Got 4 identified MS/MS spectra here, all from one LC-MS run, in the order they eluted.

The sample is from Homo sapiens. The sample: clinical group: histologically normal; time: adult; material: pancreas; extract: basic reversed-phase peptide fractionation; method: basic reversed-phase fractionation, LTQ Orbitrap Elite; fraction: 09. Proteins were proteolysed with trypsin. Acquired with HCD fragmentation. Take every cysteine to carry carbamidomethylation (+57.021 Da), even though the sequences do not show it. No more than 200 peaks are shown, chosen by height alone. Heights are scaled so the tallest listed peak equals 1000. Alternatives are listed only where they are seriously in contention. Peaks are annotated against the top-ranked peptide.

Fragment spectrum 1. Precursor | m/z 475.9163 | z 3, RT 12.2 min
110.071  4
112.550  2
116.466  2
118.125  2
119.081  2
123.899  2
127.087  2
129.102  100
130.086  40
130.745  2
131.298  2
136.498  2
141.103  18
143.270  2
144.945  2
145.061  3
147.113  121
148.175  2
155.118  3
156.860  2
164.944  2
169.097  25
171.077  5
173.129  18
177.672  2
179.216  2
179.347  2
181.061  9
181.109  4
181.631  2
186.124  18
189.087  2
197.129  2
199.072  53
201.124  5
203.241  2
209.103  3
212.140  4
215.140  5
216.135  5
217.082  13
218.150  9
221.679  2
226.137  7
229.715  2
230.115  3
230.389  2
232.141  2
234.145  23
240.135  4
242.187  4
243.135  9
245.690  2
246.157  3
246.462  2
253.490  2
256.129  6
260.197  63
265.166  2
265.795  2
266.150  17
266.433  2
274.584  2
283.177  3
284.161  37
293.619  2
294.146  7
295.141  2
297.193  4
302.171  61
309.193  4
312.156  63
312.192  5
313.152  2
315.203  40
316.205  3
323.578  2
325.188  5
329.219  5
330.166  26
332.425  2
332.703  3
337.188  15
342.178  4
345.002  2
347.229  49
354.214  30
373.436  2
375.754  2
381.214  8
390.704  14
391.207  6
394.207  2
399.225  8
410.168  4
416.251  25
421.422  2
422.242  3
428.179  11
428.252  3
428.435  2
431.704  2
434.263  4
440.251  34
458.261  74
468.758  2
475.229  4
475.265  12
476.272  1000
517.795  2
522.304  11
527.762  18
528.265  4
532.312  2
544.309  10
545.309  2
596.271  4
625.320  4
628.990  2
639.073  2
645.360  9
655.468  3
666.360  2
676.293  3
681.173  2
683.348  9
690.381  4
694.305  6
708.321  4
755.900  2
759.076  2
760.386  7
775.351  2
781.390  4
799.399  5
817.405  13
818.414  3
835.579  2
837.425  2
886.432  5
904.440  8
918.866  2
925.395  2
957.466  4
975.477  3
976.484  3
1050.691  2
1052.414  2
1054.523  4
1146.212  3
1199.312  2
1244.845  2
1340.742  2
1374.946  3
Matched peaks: 129.102 y1-H2O+, 130.086 y1-NH3+, 147.113 y1+, 169.097 b2-NH3+, 186.124 b2+, 201.124 y2-NH3+, 218.150 y2+, 226.137 b5++, 240.135 int APA, 256.129 int PAS, 265.166 b3-H2O+, 266.150 b3-NH3+, 283.177 b3+, 297.193 y3-H2O+, 313.152 int PASG, 315.203 y3+, 316.205 y3+ isotope, 337.188 b4-NH3+, 354.214 b4+, 399.225 y4-NH3+, 416.251 y4+, 428.179 int PASGD, 522.304 b6+, 527.762 y11-H2O++, 528.265 y11-H2O++ isotope, 544.309 y5+, 545.309 y5+ isotope, 645.360 y6+, 666.360 b8+, 760.386 y7+, 781.390 b9+, 799.399 y8-H2O+, 817.405 y8+, 818.414 y8+ isotope, 886.432 y9-H2O+, 904.440 y9+, 957.466 y10-H2O+, 975.477 y10+, 976.484 y10+ isotope, 1054.523 y11-H2O+
Best match: GKPAPASGDTQTPAK, 0.99
Mass error: +0.8 ppm

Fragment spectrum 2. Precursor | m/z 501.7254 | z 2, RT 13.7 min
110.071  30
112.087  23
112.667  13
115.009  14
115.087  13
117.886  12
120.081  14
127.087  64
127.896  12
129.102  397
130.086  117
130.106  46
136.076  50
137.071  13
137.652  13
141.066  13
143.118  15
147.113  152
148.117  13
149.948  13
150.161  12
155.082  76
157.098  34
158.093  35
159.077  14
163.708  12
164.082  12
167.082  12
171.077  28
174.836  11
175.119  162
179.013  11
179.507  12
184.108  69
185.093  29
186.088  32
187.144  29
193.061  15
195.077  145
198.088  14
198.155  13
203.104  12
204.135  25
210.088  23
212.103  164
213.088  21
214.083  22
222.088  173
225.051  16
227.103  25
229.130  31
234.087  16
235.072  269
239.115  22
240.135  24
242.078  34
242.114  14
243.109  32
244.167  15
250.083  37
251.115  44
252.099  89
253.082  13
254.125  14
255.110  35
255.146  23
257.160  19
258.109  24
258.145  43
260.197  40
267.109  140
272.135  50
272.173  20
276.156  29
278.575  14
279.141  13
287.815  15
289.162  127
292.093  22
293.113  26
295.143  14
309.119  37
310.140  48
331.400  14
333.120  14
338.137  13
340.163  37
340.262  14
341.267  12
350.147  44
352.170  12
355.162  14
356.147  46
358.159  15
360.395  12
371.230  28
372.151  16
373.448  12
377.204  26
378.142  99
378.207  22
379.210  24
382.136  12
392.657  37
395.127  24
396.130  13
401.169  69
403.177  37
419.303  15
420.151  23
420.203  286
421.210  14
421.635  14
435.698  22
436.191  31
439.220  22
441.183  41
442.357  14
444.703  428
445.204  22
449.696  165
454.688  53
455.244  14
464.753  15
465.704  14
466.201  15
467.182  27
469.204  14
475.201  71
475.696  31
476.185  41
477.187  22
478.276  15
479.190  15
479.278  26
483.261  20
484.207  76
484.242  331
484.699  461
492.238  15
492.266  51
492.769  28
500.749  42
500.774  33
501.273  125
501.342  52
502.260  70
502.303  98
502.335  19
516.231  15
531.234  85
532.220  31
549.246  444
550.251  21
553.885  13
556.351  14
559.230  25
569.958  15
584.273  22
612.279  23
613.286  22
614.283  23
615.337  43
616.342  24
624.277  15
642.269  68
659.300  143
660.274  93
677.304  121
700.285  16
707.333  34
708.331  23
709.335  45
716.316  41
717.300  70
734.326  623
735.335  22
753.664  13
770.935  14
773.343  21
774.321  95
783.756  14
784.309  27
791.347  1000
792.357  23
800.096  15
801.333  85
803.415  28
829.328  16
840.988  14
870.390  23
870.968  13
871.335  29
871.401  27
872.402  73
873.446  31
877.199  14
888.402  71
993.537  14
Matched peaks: 112.087 R-NH3 immonium, 127.087 int PG-CO, 155.082 int PG, 158.093 y1-NH3+, 175.119 y1+, 184.108 a2+, 186.088 int GQ, 195.077 b2-NH3+, 212.103 b2+, 243.109 int GGQ, 251.115 b3-H2O+, 252.099 b3-NH3+, 258.109 int QE, 272.135 y2-NH3+, 289.162 y2+, 309.119 b4-NH3+, 340.163 int PGGQ, 372.151 int GGQE, 403.177 y3-NH3+, 420.203 y3+, 421.210 y3+ isotope, 435.698 y8-H2O++, 436.191 b5-H2O+, 444.703 y8++, 445.204 y8++ isotope, 469.204 int PGGQE, 531.234 y4-H2O+, 532.220 y4-NH3+, 549.246 y4+, 550.251 y4+ isotope, 659.300 y5-H2O+, 660.274 y5-NH3+, 677.304 y5+, 716.316 y6-H2O+, 717.300 y6-NH3+, 734.326 y6+, 735.335 y6+ isotope, 773.343 y7-H2O+, 774.321 y7-NH3+, 791.347 y7+, 792.357 y7+ isotope, 870.390 y8-H2O+, 888.402 y8+
Best match: NPGGQEMNR, 0.99
Mass error: +1.4 ppm
Protein: Sickle tail protein homolog (KIAA1217, Q5T5P2)
Residues: 1532-1540

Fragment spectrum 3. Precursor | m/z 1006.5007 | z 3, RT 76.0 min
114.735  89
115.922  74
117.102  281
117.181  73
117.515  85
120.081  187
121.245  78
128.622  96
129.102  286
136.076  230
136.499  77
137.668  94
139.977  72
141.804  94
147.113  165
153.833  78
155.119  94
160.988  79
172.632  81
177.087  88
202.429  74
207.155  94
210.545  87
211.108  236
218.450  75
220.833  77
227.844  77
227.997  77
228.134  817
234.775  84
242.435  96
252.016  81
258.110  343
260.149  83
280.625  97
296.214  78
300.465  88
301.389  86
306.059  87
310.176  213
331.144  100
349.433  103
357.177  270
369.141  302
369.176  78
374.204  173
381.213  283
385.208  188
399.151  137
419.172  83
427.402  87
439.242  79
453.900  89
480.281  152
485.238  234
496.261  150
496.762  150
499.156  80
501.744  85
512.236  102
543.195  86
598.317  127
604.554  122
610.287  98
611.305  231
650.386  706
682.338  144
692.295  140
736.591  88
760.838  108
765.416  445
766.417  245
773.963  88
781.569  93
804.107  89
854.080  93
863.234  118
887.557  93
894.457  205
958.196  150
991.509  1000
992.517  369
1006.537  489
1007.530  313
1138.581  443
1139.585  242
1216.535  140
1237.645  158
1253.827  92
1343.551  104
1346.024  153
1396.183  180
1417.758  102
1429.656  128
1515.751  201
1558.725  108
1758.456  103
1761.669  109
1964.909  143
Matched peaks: 120.081 F immonium, 129.102 y1-H2O+, 136.076 Y immonium, 147.113 y1+, 211.108 b2-NH3+, 228.134 b2+, 258.110 int QE, 310.176 y2+, 357.177 b3+, 381.213 y3+, 385.208 int N[Deamidated]GLV, 399.151 int PEN[Deamidated]G, 480.281 y4+, 485.238 b4+, 496.261 y9++, 496.762 y9++ isotope, 512.236 int PEN[Deamidated]GL, 598.317 b5+, 611.305 int PEN[Deamidated]GLV, 650.386 y6+, 765.416 y7+, 766.417 y7+ isotope, 894.457 y8+, 991.509 y9+, 992.517 y9+ isotope, 1138.581 y10+, 1139.585 y10+ isotope, 1237.645 y11+
Best match: VQEQLGNDVVEKYDYVFPEN[Deamidated]GLVAYK, 0.99
Mass error: +3.2 ppm
Protein: Phosphomannomutase 2 (PMM2, O15305)
Residues: 52-77

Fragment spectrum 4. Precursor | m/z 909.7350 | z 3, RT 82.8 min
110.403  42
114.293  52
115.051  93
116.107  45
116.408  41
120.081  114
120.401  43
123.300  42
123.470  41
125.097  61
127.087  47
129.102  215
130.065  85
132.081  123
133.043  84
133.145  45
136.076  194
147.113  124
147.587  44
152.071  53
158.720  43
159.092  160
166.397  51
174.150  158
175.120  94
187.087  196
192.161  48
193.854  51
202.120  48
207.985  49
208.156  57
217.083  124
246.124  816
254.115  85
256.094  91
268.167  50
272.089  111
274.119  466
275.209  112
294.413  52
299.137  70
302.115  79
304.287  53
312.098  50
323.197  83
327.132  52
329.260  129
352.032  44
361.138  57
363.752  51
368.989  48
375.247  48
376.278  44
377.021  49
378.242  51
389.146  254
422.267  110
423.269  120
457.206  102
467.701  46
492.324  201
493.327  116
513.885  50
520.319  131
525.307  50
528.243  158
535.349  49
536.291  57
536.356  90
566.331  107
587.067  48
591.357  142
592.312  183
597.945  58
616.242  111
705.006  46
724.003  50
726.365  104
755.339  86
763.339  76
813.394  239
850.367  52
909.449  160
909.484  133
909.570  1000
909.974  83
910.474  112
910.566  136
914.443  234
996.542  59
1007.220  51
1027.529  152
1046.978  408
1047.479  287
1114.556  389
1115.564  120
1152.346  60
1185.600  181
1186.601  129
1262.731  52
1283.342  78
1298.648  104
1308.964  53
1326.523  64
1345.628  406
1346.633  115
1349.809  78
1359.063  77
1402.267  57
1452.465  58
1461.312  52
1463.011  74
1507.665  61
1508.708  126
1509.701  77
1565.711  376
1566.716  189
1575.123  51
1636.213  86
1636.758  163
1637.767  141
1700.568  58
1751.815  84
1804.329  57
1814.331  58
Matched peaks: 120.081 F immonium, 129.102 y1-H2O+, 133.043 C(cam) immonium, 136.076 Y immonium, 147.113 y1+, 159.092 W immonium, 217.083 int DT, 246.124 a2+, 274.119 b2+, 275.209 y2+, 302.115 int WD, 361.138 int DTGS, 389.146 b3+, 457.206 int PSSAN, 528.243 int PSSANA, 566.331 y5+, 616.242 b6-H2O+, 726.365 y6+, 813.394 y7+, 914.443 y8+, 1027.529 y9+, 1046.978 y20++, 1047.479 y20++ isotope, 1114.556 y10+, 1115.564 y10+ isotope, 1185.600 y11+, 1186.601 y11+ isotope, 1345.628 y12+, 1346.633 y12+ isotope, 1565.711 y14+, 1566.716 y14+ isotope, 1636.758 y15+, 1637.767 y15+ isotope
Best match: SWDTGSPSSANAGYCASLTSCSGFKK with an M+1 precursor, 0.90
Protein: Lithostathine-1-beta (REG1B, P48304)
Residues: 123-148